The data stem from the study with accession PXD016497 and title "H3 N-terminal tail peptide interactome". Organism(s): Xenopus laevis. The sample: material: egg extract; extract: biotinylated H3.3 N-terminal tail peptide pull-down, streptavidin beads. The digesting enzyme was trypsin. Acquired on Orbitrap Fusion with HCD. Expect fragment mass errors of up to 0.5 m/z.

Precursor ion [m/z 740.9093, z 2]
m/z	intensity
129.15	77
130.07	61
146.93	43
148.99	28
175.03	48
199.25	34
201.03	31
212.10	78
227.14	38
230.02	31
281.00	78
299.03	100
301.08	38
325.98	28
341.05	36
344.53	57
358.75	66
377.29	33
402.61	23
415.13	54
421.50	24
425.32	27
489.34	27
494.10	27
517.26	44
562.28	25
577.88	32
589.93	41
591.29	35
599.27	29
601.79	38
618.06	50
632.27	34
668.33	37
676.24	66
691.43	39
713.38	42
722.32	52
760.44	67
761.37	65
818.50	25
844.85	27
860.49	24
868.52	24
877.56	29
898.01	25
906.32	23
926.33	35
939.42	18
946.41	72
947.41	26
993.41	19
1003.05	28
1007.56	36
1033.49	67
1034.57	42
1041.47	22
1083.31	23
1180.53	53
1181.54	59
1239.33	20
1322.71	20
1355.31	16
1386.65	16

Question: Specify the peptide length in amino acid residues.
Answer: It contains 15 residues.

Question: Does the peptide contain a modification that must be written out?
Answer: No reportable modification.

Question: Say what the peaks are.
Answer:
146.93 → y1+
517.26 → y4+
760.44 → y7+
946.41 → y9+
1033.49 → y10+
1180.53 → y11+
1322.71 → y13+
230.02 → b3+
301.08 → b4+
599.27 → y5-NH3+
212.10 → b3-H2O+
947.41 → y9+ iso1
1034.57 → y10+ iso1

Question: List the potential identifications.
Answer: ASAAFSSVGSVITRK 99%

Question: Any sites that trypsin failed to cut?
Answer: Number missed: 1, directly after R14.

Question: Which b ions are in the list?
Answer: b3 and b4.

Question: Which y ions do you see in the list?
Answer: y1, y4, y7, y9, y10, y11 and y13.